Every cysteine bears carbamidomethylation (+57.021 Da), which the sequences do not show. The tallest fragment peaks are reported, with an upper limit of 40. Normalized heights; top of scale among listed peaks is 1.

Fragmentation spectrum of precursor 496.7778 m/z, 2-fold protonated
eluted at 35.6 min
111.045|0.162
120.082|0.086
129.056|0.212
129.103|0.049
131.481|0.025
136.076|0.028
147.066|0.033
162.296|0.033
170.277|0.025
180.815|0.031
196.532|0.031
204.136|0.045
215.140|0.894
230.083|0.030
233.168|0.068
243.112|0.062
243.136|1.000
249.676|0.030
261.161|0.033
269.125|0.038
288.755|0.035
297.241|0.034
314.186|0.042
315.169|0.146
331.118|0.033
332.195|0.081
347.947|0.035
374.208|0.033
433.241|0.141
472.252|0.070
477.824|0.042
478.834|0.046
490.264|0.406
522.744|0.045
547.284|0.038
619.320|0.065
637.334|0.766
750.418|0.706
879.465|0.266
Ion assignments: 120.082 [imm(F)]; 129.103 [y1-H2O]; 204.136 [y2]; 215.140 [a2]; 233.168 [internal-IF-CO]; 243.136 [b2]; 261.161 [internal-IF]; 314.186 [y3-H2O]; 315.169 [y3-NH3]; 332.195 [y3]; 433.241 [y4]; 472.252 [y5-H2O]; 490.264 [y5]; 619.320 [y6-H2O]; 637.334 [y6]; 750.418 [y7]; 879.465 [y8]
Candidate: IEIFGTQGK (high, 99%)
Chemical formula: C45H73N11O14; Error: +7.2 ppm; Intensity explained: 82%; Bond coverage: 7 of 8; Protein: Activin receptor type-1 (ACVR1, Q04771); Species: Homo sapiens

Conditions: Source organism: Homo sapiens. Fragmented by HCD.